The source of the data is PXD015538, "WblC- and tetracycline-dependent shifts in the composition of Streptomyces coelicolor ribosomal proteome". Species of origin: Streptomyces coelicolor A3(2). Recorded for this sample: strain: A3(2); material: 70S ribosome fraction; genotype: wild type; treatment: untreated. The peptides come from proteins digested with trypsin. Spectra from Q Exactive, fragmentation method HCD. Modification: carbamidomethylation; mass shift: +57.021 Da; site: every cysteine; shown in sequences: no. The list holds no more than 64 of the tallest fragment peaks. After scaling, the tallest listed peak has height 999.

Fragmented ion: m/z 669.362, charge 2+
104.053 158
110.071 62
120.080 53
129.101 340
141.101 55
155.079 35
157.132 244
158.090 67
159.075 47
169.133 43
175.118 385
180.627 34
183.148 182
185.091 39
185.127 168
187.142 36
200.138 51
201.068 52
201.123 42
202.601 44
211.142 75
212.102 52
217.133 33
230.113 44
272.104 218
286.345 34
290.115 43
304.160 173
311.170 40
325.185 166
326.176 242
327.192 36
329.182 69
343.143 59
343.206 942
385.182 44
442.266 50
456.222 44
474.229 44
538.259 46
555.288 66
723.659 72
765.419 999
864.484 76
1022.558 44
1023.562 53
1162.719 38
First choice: ALMSAVPIPDPAR
Posterior probability: 99%
Mods: none; Elemental formula: C59H100N16O17S; Monoisotopic mass: 1336.7173 Da; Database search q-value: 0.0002; Protein's organism: Streptomyces coelicolor; Precursor neutral mass: 1336.709 Da
Annotated peaks:
765.419  y_7
343.206  y_3
175.118  y_1
157.132  a_2
326.176  y_3-NH3
272.104  int. MSA-H2O
183.148  int. PI-CO
185.127  b_2
104.053  imm(M)
864.484  y_8
211.142  int. PI
158.090  y_1-NH3
555.288  y_5
1023.562  y_10 isotope
159.075  int. SA
538.259  y_5-NH3
456.222  b_5-H2O
385.182  b_4-H2O
1022.558  y_10
474.229  b_5
290.115  int. MSA